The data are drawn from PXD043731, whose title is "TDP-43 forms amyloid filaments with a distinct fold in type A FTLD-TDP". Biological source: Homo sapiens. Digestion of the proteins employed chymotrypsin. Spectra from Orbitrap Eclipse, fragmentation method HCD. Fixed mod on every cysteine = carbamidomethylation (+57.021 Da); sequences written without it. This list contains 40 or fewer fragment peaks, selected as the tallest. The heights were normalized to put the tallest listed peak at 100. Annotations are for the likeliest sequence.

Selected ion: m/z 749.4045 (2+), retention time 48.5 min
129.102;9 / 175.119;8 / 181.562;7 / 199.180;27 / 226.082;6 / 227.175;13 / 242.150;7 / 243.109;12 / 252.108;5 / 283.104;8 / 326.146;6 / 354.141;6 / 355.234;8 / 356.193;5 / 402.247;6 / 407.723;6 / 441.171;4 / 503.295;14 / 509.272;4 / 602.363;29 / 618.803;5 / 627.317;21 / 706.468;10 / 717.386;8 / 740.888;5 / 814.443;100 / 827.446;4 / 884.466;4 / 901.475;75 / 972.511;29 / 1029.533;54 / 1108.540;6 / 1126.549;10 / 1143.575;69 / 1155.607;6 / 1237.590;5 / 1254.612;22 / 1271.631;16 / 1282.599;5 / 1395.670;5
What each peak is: [(175.119, "y1 +R"), (402.247, "y3 +NI"), (503.295, "y4 +T"), (602.363, "y5 +V"), (717.386, "y6 +D"), (814.443, "y7 +P"), (407.723, "y7 2+"), (901.475, "y8 +S"), (972.511, "y9 +A"), (1029.533, "y10 +G"), (1143.575, "y11 +N"), (1271.631, "y12 +Q"), (227.175, "b2 +LL"), (355.234, "b3 +Q"), (1126.549, "y11-NH3"), (1254.612, "y12-NH3"), (627.317, "y12-H2O 2+"), (509.272, "b5-NH3"), (199.180, "a2"), (740.888, "parent-NH3 2+"), (242.150, "internal-LQ"), (243.109, "internal-QN"), (356.193, "internal-LQN")]
Matches:
  LLQNGASPDVTNIR - near certain
Mods: none
Monoisotopic mass: 1496.7947 Da
Error: -0.2 ppm
Matched intensity: 84%
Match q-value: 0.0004
Protein's organism: Homo sapiens
Neutral mass: 1496.794 Da